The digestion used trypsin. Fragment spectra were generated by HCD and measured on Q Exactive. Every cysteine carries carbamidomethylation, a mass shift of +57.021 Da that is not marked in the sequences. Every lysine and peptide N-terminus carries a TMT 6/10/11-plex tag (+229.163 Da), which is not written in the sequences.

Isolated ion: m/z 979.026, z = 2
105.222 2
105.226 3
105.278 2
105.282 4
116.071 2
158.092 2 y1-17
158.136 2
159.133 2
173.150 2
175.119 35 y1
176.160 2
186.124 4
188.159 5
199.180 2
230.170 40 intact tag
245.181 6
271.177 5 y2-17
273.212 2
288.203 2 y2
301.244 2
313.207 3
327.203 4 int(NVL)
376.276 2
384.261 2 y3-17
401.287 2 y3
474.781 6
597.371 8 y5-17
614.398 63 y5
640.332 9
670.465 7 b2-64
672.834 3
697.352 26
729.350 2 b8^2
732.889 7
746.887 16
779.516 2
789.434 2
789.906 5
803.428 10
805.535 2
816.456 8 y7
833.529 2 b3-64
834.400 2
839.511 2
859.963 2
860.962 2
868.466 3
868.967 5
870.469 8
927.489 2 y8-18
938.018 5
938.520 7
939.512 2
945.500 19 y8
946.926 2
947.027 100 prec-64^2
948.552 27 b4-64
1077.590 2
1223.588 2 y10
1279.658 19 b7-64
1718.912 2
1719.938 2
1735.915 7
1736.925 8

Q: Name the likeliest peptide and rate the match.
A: M(ox)KYDESDNVLIR (0.99)

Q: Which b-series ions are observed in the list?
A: b8.

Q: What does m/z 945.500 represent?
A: What appears at m/z 945.500 is y8, namely the last 8 residues (ESDNVLIR), charge 1+.